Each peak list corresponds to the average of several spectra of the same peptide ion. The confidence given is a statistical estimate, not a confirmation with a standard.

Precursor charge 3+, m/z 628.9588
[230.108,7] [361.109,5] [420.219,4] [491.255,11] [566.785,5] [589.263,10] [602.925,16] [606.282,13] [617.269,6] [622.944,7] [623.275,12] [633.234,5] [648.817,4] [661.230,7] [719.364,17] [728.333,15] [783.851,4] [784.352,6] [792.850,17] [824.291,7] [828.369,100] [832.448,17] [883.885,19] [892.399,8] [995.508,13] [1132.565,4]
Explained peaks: y3 420.219, y4 491.255, y5 606.282, y6 719.364, y7 832.448, y8 995.508, y9 1132.565, y9 2+ 566.785, y11 2+ 728.333, y12 2+ 792.850, y13 2+ 828.369, y14 2+ 892.399, b2 230.108, y12-H2O 2+ 783.851, y14-NH3 2+ 883.885, precursor-H2O 3+ 622.944, precursor-NH3 3+ 623.275, internal-AEC(cam) 361.109, y12-H2O 2+ isotope 784.352
Top hit: TQAEC(cam)YHYLLDAC(cam)IK [confident, 99%]
PTMs: carbamidomethylation on C5 and carbamidomethylation on C13
Chemical formula: C82H125N21O26S2
Theoretical neutral mass: 1883.8546 Da
Cleavages seen: 11 of 14
Protein match: Probable bifunctional methylthioribulose-1-phosphate dehydratase/enolase-phosphatase E1 (B4G0F3)
Location: 221-235

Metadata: organism=Zea mays. Fragmentation mode: CID.